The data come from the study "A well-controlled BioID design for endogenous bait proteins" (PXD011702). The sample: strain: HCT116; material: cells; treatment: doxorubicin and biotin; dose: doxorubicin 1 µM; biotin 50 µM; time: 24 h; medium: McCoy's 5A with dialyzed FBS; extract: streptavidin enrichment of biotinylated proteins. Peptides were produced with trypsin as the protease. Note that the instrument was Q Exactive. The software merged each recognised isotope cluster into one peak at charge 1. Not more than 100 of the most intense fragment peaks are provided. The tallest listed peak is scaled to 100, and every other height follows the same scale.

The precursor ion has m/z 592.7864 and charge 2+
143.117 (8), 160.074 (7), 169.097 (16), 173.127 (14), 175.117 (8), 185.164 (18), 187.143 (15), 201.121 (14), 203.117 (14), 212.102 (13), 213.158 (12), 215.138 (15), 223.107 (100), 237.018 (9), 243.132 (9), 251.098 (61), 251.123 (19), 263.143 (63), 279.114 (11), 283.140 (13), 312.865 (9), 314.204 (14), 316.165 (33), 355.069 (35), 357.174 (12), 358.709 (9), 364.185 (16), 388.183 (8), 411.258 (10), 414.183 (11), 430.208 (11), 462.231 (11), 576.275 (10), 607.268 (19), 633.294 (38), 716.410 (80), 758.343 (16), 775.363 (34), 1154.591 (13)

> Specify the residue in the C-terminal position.
L/I (leucine or isoleucine).

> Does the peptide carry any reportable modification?
The answer is no.

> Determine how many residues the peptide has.
The peptide is 10 residues long.

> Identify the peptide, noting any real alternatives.
SYLENPAFML
Match confidence: firm

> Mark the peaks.
223.107: a2
251.098: b2
263.143: y2
283.140: int. NPA
316.165: int. PAF
357.174: int. LEN
364.185: b3
430.208: int. NPAF
607.268: b5
758.343: b7-NH3
775.363: b7

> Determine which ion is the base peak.
m/z 223.107 is a2: the first 2 residues (SY), charge 1+, minus CO.

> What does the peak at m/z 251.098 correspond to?
The m/z 251.098 peak is b2, meaning the first 2 residues (SY), charge 1+.